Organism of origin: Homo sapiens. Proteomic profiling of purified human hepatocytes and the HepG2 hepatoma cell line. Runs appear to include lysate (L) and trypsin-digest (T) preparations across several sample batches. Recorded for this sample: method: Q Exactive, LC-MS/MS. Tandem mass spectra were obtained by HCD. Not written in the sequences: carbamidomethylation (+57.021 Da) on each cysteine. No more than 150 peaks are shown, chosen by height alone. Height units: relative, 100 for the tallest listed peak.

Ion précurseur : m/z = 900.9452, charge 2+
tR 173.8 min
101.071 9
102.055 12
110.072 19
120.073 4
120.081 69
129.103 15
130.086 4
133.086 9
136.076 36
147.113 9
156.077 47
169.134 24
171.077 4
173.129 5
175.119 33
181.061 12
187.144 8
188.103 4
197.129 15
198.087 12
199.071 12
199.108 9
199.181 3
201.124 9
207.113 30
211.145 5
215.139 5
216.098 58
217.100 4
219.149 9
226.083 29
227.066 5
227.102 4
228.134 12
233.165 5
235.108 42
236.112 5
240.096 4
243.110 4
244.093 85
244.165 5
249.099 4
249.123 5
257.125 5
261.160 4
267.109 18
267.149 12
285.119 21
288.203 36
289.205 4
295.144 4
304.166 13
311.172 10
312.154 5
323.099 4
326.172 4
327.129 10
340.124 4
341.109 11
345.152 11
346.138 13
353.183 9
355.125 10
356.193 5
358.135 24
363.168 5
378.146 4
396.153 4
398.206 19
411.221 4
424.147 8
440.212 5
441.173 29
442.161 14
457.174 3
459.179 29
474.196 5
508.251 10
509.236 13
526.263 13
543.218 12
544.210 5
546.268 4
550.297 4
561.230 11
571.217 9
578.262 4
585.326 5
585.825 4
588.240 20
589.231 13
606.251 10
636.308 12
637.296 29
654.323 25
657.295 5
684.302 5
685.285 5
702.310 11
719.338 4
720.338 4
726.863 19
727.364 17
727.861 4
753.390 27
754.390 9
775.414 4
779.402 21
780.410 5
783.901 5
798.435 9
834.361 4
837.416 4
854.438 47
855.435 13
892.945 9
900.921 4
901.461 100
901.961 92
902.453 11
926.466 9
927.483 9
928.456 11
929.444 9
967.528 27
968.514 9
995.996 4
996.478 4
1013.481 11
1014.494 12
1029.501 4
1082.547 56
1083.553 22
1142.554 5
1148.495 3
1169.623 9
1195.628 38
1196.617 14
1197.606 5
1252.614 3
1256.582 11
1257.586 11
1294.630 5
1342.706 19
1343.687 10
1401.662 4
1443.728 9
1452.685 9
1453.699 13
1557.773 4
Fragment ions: 156.077 (y1) | 285.119 (y2) | 398.206 (y3) | 526.263 (y4) | 654.323 (y5) | 753.390 (y6) | 854.438 (y7) | 967.528 (y8) | 1082.547 (y9) | 1195.628 (y10) | 1342.706 (y11) | 1443.728 (y12) | 1557.773 (y13) | 779.402 (y13^2+) | 244.093 (b2) | 358.135 (b3) | 459.179 (b4) | 606.251 (b5) | 719.338 (b6) | 834.361 (b7) | 267.109 (y2-H2O) | 508.251 (y4-H2O) | 509.236 (y4-NH3) | 636.308 (y5-H2O) | 637.296 (y5-NH3) | 837.416 (y7-NH3) | 226.083 (b2-H2O) | 227.066 (b2-NH3) | 340.124 (b3-H2O) | 341.109 (b3-NH3) | 441.173 (b4-H2O) | 442.161 (b4-NH3) | 588.240 (b5-H2O) | 589.231 (b5-NH3) | 702.310 (b6-NH3) | 929.444 (b8-H2O) | 216.098 (a2) | 173.129 (int TV-CO) | 187.144 (int LT-CO) | 197.129 (int LT-H2O) | 201.124 (int TV) | 215.139 (int LT) | 228.134 (int VQ) | 233.165 (int FL-CO) | 249.123 (int TF) | 257.125 (int QQ) | 261.160 (int FL) | 356.193 (int VQQ) | 363.168 (int NTF) | 101.071 (Q immonium) | 102.055 (E immonium) | 110.072 (H immonium) | 120.081 (F immonium) | 217.100 (a2 isotope) | 720.338 (b6 isotope) | 754.390 (y6 isotope) | 855.435 (y7 isotope) | 1083.553 (y9 isotope)
Proposed sequence: NENTFLDLTVQQIEH
Conf.: 99%
Modified residues: none
Intensity explained: 51%
Bond coverage: 13 of 14
Protein's organism: Homo sapiens
Precursor neutral mass: 1799.876 Da